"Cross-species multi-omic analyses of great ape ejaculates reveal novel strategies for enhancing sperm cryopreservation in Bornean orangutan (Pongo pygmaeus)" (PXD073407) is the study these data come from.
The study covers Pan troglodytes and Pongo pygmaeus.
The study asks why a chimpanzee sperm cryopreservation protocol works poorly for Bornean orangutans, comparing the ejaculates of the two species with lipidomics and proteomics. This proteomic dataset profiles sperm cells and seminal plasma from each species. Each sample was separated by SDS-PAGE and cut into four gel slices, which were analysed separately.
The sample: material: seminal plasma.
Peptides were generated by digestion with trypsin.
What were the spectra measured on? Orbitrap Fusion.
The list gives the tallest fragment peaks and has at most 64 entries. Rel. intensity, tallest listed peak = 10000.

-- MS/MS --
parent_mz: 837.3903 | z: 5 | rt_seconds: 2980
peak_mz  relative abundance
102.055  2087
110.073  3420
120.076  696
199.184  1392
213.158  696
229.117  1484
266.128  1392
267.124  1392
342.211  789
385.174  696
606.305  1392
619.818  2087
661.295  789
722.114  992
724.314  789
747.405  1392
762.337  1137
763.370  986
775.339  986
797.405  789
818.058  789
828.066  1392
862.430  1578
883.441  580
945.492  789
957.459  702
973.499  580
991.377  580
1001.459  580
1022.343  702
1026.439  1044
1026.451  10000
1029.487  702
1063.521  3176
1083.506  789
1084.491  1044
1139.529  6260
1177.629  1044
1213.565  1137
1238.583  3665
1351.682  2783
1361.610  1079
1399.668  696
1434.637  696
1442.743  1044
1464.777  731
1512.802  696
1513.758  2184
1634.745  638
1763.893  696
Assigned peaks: y6 = 747.405; y7 +D = 862.430; y9 +SN = 1063.521; b2 +HQ = 266.128; b10 = 1026.451; b11 +I = 1139.529; b12 +V = 1238.583; b13 +I = 1351.682; b14 +I = 1464.777; b15^2 +E = 797.405; b26^3 = 957.459; y1-H2O = 102.055; b3-H2O = 385.174; int IV = 213.158; int LD = 229.117; H immonium = 110.073
Top hit: HQHGSHGGLDIVIIEEEDDSDHHLAQHLSNDRNPLFT
Conf.: fairly confident, 90%
Formula: C178H268N56O62
Calculated monoisotopic mass: 4181.9540 Da
Error: -9.3 ppm
Explained intensity: 55%
Backbone bonds with an ion: 11 of 36
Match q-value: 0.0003
Precursor neutral mass: 4181.915 Da